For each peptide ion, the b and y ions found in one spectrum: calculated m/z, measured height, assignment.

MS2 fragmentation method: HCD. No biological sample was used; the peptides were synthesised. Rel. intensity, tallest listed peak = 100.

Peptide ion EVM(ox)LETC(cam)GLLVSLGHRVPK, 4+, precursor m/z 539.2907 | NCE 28
<pre>
147.1128 (1) y1
229.1183 (3) b2
244.1656 (11) y2
347.2114 (3) y6 2+
369.2328 (4) y10 3+
376.1537 (7) b3
403.7534 (2) y7 2+
447.2694 (30) y8 2+
479.2783 (9) y13 3+
489.2378 (5) b4
496.8036 (66) y9 2+
512.9608 (6) y14 3+
553.3456 (100) y10 2+
609.8877 (18) y11 2+
618.2803 (7) b5
636.3940 (2) y5
638.3984 (78) y12 2+
642.6815 (1) y17 3+
693.4155 (8) y6
718.4138 (21) y13 2+
768.9376 (14) y14 2+
806.4995 (2) y7
833.4589 (4) y15 2+
893.5316 (9) y8
936.3801 (8) b8
992.6000 (1) y9
1049.4642 (2) b9
</pre>

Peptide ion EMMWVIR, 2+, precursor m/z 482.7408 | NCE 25
<pre>
175.1190 (21) y1
261.0904 (24) b2
287.1790 (8) y4 2+
288.2030 (48) y2
352.6992 (21) y5 2+
387.2714 (98) y3
392.1308 (4) b3
418.2195 (2) y6 2+
573.3508 (100) y4
578.2101 (1) b4
704.3912 (73) y5
835.4317 (3) y6
</pre>

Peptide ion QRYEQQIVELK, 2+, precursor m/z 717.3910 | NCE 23
<pre>
147.1128 (31) y1
260.1969 (93) y2
389.2395 (29) y3
417.1987 (13) b6 2+
473.7407 (16) b7 2+
488.3079 (12) y4
523.2749 (14) b8 2+
587.7962 (66) b9 2+
644.3383 (12) b10 2+
833.3900 (15) b6
946.4741 (13) b7
1045.5425 (59) b8
1174.5851 (100) b9
1287.6692 (30) b10
1305.7162 (9) y10
</pre>

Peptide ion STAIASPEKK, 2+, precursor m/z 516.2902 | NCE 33
<pre>
147.1128 (100) y1
260.1241 (17) b3
275.2078 (26) y2
422.2504 (10) y8 2+
501.3031 (18) y4
588.3351 (20) y5
659.3723 (74) y6
772.4564 (40) y7
843.4935 (29) y8
885.4677 (13) b9
</pre>

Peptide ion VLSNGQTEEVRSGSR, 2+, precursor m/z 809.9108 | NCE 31
<pre>
175.1190 (61) y1
213.1598 (22) b2
300.1918 (15) b3
406.2045 (45) y4
661.3740 (72) y6
703.8346 (100) y13 2+
760.3766 (24) y14 2+
790.4166 (21) y7
1444.7026 (19) b14
</pre>

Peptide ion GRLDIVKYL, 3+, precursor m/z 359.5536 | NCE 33
<pre>
132.1019 (7) y1
214.1299 (17) b2
295.1652 (11) y2
327.2139 (10) b3
423.2602 (12) y3
442.2408 (100) b4
522.3286 (5) y4
555.3250 (15) b5
654.3933 (3) b6
782.4883 (3) b7
</pre>